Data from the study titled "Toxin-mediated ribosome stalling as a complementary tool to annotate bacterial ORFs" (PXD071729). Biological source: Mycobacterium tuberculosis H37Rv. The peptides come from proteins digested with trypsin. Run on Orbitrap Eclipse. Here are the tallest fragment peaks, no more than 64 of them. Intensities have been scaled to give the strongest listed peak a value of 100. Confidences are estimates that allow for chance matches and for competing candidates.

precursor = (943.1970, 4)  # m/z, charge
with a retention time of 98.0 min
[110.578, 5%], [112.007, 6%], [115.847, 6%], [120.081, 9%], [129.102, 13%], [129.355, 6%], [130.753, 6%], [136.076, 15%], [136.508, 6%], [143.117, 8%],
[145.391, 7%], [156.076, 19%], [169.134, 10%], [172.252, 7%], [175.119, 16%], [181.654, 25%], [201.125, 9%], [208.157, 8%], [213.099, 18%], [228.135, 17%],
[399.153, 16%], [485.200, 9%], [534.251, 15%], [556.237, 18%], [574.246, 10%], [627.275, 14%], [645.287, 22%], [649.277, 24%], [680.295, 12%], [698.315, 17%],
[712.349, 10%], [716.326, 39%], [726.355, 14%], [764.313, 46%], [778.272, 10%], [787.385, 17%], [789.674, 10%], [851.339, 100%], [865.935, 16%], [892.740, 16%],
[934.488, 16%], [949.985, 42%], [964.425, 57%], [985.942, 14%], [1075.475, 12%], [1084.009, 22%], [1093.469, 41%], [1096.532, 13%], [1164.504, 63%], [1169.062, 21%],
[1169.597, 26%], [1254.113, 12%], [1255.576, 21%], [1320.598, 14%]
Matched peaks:
175.119: y1 +R
534.251: y4 +ETE
649.277: y5 +D
764.313: y6 +D
851.339: y7 +S
964.425: y8 +L
1093.469: y9 +E
1164.504: y10 +A
1320.598: y12 +GV
574.246: b7
645.287: b8 +A
716.326: b9 +A
985.942: b20²⁺
1084.009: b22²⁺ +PV
1169.062: b24²⁺ +LG
1254.113: b26²⁺ +LG
485.200: b6-H2O
556.237: b7-H2O
627.275: b8-H2O
698.315: b9-H2O
1096.532: b13-H2O
201.125: internal SI
228.135: internal LN
Peptide: TGESGAAAAPSITLNDEHTM[+15.9949]PVLGLGVAELSDDETER
Estimated probability: 0.90
PTMs: oxidation on M20
Elemental formula: C156H253N43O63S
Monoisotopic mass: 3768.7636 Da
Share of listed intensity explained: 60%
Backbone bonds with an ion: 16 of 36
Observed mass: 3768.759 Da